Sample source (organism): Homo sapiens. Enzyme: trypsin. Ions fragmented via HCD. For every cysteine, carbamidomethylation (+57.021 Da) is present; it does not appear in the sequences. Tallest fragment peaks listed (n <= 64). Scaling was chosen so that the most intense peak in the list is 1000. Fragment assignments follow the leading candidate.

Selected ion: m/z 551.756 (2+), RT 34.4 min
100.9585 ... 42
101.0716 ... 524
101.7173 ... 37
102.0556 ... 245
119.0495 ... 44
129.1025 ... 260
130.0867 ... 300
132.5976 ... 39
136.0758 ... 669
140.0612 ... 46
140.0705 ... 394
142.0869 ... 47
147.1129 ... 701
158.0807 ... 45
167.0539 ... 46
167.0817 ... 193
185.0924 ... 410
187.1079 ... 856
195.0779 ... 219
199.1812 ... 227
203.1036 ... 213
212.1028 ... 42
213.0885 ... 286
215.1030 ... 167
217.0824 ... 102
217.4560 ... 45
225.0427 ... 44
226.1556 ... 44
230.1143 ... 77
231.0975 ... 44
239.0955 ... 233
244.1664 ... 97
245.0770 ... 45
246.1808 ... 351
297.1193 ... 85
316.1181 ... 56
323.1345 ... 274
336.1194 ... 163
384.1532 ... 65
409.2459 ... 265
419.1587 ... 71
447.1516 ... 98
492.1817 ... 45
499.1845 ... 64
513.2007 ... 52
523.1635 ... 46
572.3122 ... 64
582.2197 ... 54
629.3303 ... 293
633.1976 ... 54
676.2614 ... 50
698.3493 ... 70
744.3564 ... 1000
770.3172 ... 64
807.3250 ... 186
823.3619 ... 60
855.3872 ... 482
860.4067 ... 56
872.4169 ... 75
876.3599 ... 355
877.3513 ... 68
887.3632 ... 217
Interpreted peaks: 744.3564 y6, 147.1129 y1, 136.0758 immonium Y, 101.0716 immonium Q, 855.3872 y7-NH3, 246.1808 y2, 130.0867 y1-NH3, 629.3303 y5, 213.0885 b2-H2O, 409.2459 y3, 129.1025 y1-H2O, 102.0556 a1, 203.1036 a2, 336.1194 internal N(deam)GY, 230.1143 internal TQ, 872.4169 y7, 384.1532 internal GYY, 572.3122 y4, 499.1845 internal N(deam)GYY, 676.2614 b6-H2O, 231.0975 b2, 212.1028 internal TQ-H2O
Top hit: ETQN(deam)GYYVK - very strong, 99%
Calculated mass: 1101.4979 Da; Explained intensity: 54%; From protein: Neuropilin-2 (NRP2, O60462); Residues: 351-359; Measured neutral mass: 1101.497 Da; Order not fixed by the main ion series: E1-T2